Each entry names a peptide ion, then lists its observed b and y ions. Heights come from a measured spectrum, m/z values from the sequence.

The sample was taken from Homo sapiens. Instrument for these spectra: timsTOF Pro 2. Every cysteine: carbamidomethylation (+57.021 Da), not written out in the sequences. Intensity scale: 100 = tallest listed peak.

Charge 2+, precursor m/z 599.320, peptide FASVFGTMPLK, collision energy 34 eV
[219.11,66%] <b2>
[306.14,53%] <b3>
[357.25,93%] <y3>
[405.21,31%] <b4>
[488.29,52%] <y4>
[589.34,43%] <y5>
[646.36,65%] <y6>
[793.43,100%] <y7>
[892.50,68%] <y8>
[979.53,39%] <y9>
[1050.57,27%] <y10>

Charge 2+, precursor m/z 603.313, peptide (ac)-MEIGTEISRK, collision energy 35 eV
[303.10,15%] <b2>
[303.21,15%] <y2>
[390.25,3%] <y3>
[473.21,13%] <b4>
[503.33,53%] <y4>
[632.37,16%] <y5>
[733.42,19%] <y6>
[790.44,100%] <y7>
[903.41,4%] <b8>
[903.53,11%] <y8>
[1032.57,20%] <y9>

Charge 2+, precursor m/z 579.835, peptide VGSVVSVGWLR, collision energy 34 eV
[531.30,76%] <y4>
[630.37,29%] <y5>
[717.40,100%] <y6>
[816.47,69%] <y7>
[915.54,7%] <y8>
[1002.57,17%] <y9>
[1059.59,20%] <y10>

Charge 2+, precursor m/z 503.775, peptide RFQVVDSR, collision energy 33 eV
[262.15,100%] <y2>
[304.18,55%] <b2>
[377.18,75%] <y3>
[432.24,63%] <b3>
[476.25,34%] <y4>
[531.30,22%] <b4>
[575.31,38%] <y5>
[630.37,35%] <b5>
[703.37,33%] <y6>
[745.40,58%] <b6>
[832.43,33%] <b7>
[850.44,38%] <y7>

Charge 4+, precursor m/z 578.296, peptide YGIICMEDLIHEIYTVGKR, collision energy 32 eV
[334.18,90%] <b3>
[723.41,95%] <y6>
[836.50,87%] <y7>
[932.46,100%] <y15++>
[1102.60,100%] <y9>

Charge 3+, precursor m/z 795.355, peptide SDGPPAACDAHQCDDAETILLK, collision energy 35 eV
[525.23,55%] <b6>
[596.27,51%] <b7>
[653.32,58%] <y11++>
[787.49,21%] <y7>
[871.33,8%] <b9>
[930.42,47%] <y16++>
[965.94,54%] <y17++>
[1014.46,81%] <y18++>
[1062.99,100%] <y19++>
[1177.58,25%] <y10>

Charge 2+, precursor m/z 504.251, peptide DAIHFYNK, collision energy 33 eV
[261.16,67%] <y2>
[424.22,86%] <y3>
[437.21,51%] <b4>
[571.29,100%] <y4>
[584.28,56%] <b5>
[708.35,77%] <y5>
[747.35,33%] <b6>
[821.43,4%] <y6>
[861.39,8%] <b7>
[892.47,8%] <y7>

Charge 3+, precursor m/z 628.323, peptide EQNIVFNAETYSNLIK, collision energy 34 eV
[373.28,94%] <y3>
[485.24,100%] <b4>
[574.36,41%] <y5>
[731.37,67%] <b6>
[737.42,60%] <y6>
[838.47,68%] <y7>
[845.42,69%] <b7>
[916.45,49%] <b8>
[967.51,44%] <y8>
[1152.59,67%] <y10>

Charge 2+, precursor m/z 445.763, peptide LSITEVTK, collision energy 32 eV
[248.16,29%] <y2>
[347.23,61%] <y3>
[415.26,44%] <b4>
[476.27,33%] <y4>
[577.32,100%] <y5>
[690.40,54%] <y6>
[777.44,38%] <y7>

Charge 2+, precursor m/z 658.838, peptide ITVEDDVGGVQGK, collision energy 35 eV
[332.19,70%] <y3>
[431.26,25%] <y4>
[488.28,34%] <y5>
[545.30,100%] <y6>
[644.37,55%] <y7>
[673.30,56%] <b6>
[759.40,64%] <y8>
[874.43,33%] <y9>
[985.48,9%] <b10>
[1003.47,40%] <y10>
[1102.54,35%] <y11>
[1203.59,46%] <y12>

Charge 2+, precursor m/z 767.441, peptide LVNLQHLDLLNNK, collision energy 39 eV
[261.16,46%] <y2>
[327.20,57%] <b3>
[375.20,28%] <y3>
[440.29,100%] <b4>
[488.28,46%] <y4>
[568.35,44%] <b5>
[601.37,32%] <y5>
[705.40,14%] <b6>
[716.39,35%] <y6>
[818.49,11%] <b7>
[829.48,43%] <y7>
[933.52,77%] <b8>
[966.54,67%] <y8>
[1046.60,5%] <b9>
[1094.60,19%] <y9>
[1159.68,15%] <b10>
[1207.68,19%] <y10>
[1273.73,26%] <b11>